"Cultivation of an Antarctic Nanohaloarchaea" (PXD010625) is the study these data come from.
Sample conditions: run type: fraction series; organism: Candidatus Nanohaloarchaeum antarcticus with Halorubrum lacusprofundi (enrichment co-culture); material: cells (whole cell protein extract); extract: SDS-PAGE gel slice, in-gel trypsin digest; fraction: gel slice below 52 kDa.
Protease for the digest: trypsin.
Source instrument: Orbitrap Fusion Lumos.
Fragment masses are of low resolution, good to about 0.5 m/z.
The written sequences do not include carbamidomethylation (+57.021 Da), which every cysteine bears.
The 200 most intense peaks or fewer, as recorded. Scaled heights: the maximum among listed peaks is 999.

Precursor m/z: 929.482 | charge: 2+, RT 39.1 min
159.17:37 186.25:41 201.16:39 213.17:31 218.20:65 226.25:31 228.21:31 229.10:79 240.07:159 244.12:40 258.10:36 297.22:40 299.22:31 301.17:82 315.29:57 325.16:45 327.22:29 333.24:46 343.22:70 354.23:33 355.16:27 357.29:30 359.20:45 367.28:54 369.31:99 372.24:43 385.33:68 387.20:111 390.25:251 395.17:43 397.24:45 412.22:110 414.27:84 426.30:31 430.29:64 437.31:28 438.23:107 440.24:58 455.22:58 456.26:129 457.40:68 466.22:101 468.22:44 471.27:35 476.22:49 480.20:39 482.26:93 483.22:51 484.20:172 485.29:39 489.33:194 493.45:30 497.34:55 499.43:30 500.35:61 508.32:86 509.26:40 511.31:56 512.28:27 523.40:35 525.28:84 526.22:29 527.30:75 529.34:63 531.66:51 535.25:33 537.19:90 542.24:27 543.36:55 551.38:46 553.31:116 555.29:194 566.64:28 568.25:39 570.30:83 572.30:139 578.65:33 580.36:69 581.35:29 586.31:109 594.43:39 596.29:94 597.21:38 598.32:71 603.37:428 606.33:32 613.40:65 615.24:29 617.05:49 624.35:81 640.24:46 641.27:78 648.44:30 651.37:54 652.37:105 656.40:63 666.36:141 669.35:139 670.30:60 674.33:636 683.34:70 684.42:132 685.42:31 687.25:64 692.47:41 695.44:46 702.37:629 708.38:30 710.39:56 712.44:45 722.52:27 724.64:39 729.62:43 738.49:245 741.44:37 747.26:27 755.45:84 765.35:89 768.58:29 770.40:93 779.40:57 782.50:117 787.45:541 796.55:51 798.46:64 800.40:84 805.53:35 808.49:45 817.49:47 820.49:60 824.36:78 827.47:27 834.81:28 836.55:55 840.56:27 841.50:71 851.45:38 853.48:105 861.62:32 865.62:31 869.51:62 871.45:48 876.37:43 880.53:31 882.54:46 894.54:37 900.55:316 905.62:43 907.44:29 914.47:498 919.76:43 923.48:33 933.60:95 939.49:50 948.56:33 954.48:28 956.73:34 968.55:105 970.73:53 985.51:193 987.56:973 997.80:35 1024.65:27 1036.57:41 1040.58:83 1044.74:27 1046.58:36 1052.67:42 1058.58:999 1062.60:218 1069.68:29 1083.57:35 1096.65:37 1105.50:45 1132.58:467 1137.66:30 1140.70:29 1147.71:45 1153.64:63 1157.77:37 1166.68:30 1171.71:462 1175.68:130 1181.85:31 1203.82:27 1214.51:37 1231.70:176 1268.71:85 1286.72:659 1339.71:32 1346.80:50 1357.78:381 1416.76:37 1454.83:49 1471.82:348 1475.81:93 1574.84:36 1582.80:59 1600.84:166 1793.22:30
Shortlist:
1. GTVENADLASLLANVGDAK (confident, 99%)
Chemical formula: C78H132N22O30 | Theoretical neutral mass: 1856.9480 Da | Matched intensity: 47%
Assignments:
b2	159.17
y2-NH3	201.16
y2	218.20
b3-H2O	240.07
b3	258.10
y3	333.24
a4	359.20
b4-H2O	369.31
y4-H2O	372.24
b4	387.20
y4	390.25
y5-H2O	471.27
b5-NH3	484.20
b5-NH3 iso1	485.29
y5	489.33
b6-NH3	555.29
b6	572.30
y6-NH3 or y12^2	586.31
y6	603.37
y7-H2O	656.40
b7-H2O	669.35
y7	674.33
b7	687.25
y8-NH3	770.40
b8-H2O	782.50
y8	787.45
b8	800.40
b9-H2O	853.48
b9	871.45
y9-H2O	882.54
y9	900.55
y10	987.56
y11-H2O	1040.58
y11	1058.58
y12-H2O	1153.64
b12-H2O	1166.68
y12	1171.71
y13-H2O	1268.71
y13	1286.72
y14-H2O	1339.71
y14	1357.78
y15	1471.82
y16-H2O	1582.80
y16	1600.84